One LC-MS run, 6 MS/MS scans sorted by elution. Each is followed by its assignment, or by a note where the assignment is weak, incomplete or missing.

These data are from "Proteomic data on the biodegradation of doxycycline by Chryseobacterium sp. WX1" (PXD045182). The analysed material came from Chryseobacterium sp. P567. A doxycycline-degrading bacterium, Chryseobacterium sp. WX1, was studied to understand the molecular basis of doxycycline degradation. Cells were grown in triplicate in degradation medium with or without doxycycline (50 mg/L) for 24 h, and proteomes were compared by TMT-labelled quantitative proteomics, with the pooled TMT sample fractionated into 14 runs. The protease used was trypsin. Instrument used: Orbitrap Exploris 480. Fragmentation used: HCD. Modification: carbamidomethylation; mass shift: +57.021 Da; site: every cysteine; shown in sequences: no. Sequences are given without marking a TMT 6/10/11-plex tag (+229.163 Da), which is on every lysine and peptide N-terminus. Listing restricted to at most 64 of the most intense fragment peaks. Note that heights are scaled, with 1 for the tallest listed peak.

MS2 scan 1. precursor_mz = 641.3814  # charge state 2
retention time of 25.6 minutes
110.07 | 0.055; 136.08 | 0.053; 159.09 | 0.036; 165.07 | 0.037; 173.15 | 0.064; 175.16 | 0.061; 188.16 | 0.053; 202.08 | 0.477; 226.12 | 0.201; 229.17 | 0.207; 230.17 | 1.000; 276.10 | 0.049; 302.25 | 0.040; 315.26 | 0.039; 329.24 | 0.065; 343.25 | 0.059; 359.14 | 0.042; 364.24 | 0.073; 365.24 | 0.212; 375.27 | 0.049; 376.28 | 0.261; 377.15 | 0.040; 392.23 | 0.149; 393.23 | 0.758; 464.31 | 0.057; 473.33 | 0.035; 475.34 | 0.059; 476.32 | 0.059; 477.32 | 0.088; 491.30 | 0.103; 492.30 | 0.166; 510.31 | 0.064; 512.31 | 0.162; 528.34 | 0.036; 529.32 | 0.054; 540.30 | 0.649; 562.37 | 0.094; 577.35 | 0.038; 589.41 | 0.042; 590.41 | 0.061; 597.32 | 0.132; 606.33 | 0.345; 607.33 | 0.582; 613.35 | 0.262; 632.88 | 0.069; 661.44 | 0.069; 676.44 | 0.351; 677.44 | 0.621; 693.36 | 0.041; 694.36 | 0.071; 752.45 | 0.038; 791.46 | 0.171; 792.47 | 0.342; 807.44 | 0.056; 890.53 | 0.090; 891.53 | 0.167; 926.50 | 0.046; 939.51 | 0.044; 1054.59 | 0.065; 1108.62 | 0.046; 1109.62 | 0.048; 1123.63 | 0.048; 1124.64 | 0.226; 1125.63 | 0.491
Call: no reliable match

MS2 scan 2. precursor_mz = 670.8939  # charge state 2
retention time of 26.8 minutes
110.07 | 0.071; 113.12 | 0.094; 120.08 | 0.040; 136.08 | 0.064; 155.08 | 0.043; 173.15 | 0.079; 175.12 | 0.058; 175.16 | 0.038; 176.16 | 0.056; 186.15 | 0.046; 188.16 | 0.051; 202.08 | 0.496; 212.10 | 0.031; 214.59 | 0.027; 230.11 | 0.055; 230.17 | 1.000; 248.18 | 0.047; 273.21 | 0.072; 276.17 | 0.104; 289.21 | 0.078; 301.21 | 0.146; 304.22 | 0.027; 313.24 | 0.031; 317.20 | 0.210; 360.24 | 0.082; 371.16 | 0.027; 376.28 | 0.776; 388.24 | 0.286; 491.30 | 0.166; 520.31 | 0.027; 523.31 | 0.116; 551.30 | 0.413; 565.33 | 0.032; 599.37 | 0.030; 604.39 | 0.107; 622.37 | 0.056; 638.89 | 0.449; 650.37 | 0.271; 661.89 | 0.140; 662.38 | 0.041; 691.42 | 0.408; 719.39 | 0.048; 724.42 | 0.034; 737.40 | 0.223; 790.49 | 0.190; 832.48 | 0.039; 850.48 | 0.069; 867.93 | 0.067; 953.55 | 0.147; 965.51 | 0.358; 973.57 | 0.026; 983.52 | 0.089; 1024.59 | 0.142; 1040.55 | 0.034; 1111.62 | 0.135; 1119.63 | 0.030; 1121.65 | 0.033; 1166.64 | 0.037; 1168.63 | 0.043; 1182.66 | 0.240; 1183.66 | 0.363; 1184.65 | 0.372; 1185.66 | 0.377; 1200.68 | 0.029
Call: SAYVSIDK (confidence 99%)
Chemical formula: C55[13C]8H103N11[15N]2O18
Bonds covered: 7 of 7
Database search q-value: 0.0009
Fragment ions: 136.08 (imm Y), 230.17 (whole tag), 289.21 (a1), 317.20 (b1), 360.24 (a2), 376.28 (y1), 388.24 (b2), 491.30 (y2), 523.31 (a3), 551.30 (b3), 604.39 (y3), 622.37 (a4), 650.37 (b4), 661.89 (parent-H2O²⁺), 662.38 (parent-NH3²⁺), 691.42 (y4), 719.39 (b5-H2O), 737.40 (b5), 790.49 (y5), 832.48 (b6-H2O), 850.48 (b6), 953.55 (y6), 965.51 (b7), 1024.59 (y7)

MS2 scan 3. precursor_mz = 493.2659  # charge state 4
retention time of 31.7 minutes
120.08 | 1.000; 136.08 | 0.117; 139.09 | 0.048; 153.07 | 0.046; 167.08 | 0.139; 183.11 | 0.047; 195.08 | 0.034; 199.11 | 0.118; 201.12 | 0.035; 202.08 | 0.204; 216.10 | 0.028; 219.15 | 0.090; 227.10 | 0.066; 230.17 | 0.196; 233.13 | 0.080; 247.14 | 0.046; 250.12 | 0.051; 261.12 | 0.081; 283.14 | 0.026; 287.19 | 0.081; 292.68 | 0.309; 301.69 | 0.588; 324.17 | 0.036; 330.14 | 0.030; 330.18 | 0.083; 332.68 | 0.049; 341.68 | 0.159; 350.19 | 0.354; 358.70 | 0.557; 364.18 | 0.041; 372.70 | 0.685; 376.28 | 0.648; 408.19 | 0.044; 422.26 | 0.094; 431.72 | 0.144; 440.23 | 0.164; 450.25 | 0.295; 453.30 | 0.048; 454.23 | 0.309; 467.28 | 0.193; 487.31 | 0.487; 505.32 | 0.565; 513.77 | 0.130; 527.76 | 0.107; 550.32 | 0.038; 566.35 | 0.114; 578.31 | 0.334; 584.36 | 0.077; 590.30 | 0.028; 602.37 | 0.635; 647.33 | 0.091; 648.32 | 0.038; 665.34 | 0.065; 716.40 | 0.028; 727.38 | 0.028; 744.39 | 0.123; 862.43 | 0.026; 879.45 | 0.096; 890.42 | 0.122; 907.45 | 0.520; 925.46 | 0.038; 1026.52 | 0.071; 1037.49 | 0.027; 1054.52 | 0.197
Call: none found

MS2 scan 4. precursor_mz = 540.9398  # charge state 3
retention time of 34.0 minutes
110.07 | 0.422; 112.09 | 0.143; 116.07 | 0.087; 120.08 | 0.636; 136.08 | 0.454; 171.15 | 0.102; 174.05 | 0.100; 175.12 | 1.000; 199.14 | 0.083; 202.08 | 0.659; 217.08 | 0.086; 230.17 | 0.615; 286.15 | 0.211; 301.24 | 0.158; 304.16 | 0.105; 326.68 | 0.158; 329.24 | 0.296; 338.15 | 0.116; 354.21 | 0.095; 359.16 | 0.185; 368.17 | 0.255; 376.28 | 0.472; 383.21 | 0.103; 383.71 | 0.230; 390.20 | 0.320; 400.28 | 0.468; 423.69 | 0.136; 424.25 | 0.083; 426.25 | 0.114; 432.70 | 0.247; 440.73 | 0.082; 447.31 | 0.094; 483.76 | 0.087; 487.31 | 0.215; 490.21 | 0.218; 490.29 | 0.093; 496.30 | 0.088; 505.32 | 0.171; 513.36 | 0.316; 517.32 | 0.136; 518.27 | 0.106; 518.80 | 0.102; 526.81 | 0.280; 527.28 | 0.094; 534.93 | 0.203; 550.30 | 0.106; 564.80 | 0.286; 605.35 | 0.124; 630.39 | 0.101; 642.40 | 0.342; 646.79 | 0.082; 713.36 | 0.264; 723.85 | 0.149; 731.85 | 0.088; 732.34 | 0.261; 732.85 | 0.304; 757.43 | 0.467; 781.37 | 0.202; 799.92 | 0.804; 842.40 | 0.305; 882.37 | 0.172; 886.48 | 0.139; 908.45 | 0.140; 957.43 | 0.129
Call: VALEDEYFVER + a sodium ion in place of a proton (+21.982 Da) (site open) (confidence 90%)
Fragment ions: 112.09 (imm R-NH3), 120.08 (imm F), 136.08 (imm Y), 175.12 (y1), 230.17 (whole tag), 286.15 (y2-H2O), 301.24 (a1), 304.16 (y2), 329.24 (b1), 400.28 (b2), 490.21 (y7²⁺), 513.36 (b3), 534.93 (parent-H2O³⁺), 550.30 (y4), 642.40 (b4), 646.79 (y10²⁺), 713.36 (y5), 842.40 (y6), 908.45 (b6)

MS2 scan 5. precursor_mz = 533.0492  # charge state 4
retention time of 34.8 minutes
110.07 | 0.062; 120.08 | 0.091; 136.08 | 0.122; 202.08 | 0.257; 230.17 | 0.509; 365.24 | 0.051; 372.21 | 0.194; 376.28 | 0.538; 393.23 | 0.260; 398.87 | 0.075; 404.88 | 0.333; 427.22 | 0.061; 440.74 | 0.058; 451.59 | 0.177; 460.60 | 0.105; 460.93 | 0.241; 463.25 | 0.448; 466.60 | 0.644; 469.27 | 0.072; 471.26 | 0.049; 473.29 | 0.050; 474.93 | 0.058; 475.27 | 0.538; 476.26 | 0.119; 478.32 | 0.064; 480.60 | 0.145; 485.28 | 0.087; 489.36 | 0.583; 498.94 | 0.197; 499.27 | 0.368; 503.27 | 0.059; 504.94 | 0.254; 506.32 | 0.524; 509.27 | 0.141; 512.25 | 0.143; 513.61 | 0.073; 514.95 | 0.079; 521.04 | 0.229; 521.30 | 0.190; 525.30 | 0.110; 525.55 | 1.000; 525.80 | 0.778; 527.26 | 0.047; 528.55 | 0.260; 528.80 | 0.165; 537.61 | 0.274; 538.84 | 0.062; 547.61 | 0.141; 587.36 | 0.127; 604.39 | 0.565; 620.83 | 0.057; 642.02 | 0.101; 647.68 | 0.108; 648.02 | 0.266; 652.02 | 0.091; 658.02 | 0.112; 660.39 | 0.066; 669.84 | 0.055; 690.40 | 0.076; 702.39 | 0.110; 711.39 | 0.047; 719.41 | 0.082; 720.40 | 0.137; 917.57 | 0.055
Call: YLPSPLDKDDIK and a calcium ion in place of two protons (+37.947 Da), position not fixed by the fragments (confidence 90%)
Fragment ions: 136.08 (imm Y), 230.17 (whole tag), 365.24 (a1), 376.28 (y1), 393.23 (b1), 478.32 (a2), 480.60 (y8³⁺), 489.36 (y2), 506.32 (b2), 528.55 (parent-H2O⁴⁺), 528.80 (parent-NH3⁴⁺), 538.84 (y5²⁺), 587.36 (y3-NH3), 604.39 (y3), 690.40 (b4), 702.39 (y4-NH3), 711.39 (y8-H2O²⁺), 719.41 (y4), 720.40 (y8²⁺)

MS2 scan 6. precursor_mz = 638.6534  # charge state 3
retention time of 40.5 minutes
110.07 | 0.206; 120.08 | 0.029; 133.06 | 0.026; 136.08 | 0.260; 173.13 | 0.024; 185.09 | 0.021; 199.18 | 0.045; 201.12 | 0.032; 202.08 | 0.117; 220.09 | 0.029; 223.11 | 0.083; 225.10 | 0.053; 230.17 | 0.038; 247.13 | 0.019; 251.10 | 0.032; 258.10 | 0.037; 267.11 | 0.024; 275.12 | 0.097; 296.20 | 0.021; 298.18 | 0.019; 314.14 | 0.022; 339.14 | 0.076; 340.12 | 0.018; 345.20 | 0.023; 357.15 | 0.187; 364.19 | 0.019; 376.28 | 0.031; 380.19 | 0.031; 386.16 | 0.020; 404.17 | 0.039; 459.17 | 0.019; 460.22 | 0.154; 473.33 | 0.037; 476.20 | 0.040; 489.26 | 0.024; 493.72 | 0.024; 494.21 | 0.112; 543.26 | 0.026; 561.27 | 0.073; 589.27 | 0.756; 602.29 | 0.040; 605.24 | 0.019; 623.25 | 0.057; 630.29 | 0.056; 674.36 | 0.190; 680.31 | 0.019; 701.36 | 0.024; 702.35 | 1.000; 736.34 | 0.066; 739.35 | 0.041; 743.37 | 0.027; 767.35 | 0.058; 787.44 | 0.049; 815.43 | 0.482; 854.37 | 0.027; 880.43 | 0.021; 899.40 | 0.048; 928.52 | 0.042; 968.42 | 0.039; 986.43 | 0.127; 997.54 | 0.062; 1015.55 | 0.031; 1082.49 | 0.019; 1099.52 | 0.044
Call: DDEIIISYLEHHSN (confidence 99%)
Chemical formula: C81[13C]4H129N20[15N]O29
Bonds covered: 13 of 13
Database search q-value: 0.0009
Fragment ions: 110.07 (imm H), 133.06 (y1), 136.08 (imm Y), 173.13 (IS-CO internal), 201.12 (IS internal), 220.09 (y2), 223.11 (SY-CO internal), 225.10 (HS internal), 230.17 (whole tag), 247.13 (HH-CO internal), 251.10 (SY internal), 267.11 (EH internal), 275.12 (HH internal), 339.14 (y3-H2O), 340.12 (y3-NH3), 345.20 (b1), 357.15 (y3), 364.19 (ISY internal), 380.19 (LEH internal), 386.16 (EHH-H2O internal), 404.17 (EHH internal), 460.22 (b2), 476.20 (y4-H2O), 493.72 (y8²⁺), 494.21 (y4), 543.26 (YLEH internal), 561.27 (a3), 589.27 (b3), 605.24 (y5-H2O), 623.25 (y5), 674.36 (a4), 702.35 (b4), 736.34 (y6), 787.44 (a5), 815.43 (b5), 899.40 (y7), 928.52 (b6), 968.42 (y8-H2O), 986.43 (y8), 997.54 (b7-H2O), 1015.55 (b7), 1082.49 (y9-NH3), 1099.52 (y9)